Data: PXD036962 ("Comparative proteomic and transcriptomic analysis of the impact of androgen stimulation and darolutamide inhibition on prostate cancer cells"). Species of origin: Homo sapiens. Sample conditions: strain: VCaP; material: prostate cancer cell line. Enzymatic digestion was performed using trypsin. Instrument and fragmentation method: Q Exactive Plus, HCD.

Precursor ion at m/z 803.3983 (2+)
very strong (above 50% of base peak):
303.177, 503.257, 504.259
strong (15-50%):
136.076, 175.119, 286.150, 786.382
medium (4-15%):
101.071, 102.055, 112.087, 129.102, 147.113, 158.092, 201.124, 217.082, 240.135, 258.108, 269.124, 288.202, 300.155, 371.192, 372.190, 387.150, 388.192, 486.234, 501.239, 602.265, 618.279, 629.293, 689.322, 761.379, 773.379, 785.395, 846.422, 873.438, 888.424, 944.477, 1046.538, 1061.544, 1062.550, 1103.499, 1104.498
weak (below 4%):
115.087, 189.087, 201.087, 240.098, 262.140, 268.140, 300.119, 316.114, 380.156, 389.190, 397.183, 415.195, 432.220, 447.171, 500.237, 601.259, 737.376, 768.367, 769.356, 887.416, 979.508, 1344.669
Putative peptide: no reliable match
Measured neutral mass: 1604.782 Da